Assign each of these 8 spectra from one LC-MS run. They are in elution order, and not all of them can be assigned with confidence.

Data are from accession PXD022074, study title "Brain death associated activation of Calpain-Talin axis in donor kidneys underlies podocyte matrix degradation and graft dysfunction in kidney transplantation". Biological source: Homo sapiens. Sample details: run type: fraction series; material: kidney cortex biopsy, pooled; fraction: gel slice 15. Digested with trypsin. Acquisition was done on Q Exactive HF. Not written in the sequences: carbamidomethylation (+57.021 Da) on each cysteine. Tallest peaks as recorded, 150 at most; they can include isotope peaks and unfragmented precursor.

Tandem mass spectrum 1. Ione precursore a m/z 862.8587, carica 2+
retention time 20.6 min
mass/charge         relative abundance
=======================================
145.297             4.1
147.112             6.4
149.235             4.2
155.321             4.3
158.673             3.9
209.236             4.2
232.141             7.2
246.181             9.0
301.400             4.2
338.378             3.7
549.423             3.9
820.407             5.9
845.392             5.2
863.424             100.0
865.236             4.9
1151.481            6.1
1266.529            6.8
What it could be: {"NSQEDSEDSEDKDVK": "90%"}
Calculated mass: 1723.7020 Da
Intensity explained: 15%
Bonds covered: 4 of 14
Matched peaks: 147.112 = y1, 246.181 = y2, 820.407 = y7, 1266.529 = y11

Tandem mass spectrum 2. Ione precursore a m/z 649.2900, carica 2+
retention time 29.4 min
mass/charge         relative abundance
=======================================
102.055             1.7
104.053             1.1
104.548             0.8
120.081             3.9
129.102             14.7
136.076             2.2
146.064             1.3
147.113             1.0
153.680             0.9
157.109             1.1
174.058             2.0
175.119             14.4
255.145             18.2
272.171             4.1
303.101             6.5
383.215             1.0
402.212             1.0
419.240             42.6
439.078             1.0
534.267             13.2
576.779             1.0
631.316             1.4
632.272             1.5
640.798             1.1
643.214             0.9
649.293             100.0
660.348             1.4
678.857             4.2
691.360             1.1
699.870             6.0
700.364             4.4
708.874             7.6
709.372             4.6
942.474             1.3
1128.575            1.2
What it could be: {"M[Oxidation]TTVAEDDFPR": "35%", "none of these": "65%"}
Matched peaks: 102.055 = imm(E), 104.053 = imm(M), 120.081 = imm(F), 157.109 = y1-18, 175.119 = y1, 255.145 = y2-17, 272.171 = y2, 402.212 = y3-17, 419.240 = y3, 534.267 = y4, 632.272 = y5-17, 649.293 = precursor^2

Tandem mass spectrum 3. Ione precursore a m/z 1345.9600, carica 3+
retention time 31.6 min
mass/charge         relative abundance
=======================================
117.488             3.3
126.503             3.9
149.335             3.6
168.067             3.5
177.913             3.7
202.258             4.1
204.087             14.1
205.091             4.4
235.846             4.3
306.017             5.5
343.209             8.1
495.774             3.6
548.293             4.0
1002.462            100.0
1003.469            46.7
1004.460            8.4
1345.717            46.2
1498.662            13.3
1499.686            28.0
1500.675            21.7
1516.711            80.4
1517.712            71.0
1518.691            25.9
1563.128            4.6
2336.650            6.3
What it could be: none found

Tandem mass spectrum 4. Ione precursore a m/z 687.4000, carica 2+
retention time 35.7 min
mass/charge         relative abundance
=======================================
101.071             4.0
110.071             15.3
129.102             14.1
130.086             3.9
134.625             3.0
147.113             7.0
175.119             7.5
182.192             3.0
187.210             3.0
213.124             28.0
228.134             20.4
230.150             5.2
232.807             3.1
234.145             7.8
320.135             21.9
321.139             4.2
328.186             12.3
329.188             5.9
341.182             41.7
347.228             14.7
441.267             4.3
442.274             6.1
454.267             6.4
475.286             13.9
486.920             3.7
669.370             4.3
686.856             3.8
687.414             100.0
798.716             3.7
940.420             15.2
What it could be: unassigned

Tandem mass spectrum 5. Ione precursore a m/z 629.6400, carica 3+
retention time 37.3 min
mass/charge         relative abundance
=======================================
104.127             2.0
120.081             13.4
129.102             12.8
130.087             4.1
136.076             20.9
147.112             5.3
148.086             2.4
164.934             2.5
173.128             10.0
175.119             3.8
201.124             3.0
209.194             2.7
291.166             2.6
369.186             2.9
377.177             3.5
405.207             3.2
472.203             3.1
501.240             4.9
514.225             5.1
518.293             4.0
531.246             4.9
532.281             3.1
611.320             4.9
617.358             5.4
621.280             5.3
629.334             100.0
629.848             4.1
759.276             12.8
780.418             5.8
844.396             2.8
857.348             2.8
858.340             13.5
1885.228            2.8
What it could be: no reliable match

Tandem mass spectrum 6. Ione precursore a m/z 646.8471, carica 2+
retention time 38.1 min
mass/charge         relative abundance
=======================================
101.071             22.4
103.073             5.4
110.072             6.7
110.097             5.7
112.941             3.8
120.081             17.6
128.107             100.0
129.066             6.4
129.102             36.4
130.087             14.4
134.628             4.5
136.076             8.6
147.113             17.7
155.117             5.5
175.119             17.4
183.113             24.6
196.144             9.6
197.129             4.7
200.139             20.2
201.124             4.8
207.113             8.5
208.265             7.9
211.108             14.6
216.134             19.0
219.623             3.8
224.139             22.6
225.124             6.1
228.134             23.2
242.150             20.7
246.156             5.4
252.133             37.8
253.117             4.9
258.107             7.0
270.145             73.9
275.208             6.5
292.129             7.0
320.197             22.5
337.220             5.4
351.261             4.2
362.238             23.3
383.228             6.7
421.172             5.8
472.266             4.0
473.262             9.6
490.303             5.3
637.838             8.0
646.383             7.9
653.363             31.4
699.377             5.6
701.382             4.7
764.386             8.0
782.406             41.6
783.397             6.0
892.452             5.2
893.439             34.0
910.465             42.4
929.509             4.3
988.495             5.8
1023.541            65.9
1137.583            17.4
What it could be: unknown

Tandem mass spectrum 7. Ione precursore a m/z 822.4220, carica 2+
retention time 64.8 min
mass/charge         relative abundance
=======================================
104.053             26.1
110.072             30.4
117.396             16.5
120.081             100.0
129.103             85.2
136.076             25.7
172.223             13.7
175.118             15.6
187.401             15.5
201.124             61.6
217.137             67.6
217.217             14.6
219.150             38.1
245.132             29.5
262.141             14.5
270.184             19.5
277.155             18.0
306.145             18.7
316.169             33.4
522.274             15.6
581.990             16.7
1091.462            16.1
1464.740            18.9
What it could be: no peptide assigned

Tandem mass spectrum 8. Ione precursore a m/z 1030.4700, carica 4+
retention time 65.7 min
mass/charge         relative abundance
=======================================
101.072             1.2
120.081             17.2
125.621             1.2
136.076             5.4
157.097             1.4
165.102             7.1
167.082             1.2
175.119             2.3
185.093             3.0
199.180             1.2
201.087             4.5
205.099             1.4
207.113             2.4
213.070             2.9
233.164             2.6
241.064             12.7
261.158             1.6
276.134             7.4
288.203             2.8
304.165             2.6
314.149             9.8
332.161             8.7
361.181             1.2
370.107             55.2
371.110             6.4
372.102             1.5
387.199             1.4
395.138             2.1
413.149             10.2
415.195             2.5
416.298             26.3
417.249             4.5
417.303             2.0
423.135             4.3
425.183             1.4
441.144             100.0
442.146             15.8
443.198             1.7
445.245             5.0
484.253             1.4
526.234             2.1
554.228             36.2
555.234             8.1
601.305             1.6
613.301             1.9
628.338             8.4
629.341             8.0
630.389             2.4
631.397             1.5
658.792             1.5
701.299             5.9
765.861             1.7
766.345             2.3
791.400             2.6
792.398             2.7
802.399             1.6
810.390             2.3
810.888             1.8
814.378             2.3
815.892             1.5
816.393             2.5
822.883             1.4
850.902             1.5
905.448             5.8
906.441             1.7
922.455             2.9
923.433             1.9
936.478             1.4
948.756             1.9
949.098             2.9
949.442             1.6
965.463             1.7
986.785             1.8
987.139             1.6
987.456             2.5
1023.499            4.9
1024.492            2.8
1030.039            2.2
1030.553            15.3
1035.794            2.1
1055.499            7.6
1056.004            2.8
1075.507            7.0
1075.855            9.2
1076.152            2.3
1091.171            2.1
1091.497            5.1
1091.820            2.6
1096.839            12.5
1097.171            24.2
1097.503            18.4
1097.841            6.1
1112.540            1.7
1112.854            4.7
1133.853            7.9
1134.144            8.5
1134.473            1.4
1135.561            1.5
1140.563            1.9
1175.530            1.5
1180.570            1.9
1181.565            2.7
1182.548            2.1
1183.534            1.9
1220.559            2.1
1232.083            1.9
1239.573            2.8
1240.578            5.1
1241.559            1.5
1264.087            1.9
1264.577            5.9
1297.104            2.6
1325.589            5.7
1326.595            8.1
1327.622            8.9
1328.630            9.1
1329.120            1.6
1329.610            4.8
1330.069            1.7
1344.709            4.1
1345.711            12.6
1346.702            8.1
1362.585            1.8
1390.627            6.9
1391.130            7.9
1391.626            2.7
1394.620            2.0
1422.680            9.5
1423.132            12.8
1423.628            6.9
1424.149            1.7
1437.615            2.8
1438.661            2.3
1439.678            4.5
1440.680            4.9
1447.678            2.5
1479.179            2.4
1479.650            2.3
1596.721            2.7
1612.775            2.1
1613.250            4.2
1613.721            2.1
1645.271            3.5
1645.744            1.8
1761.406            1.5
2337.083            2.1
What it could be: unidentified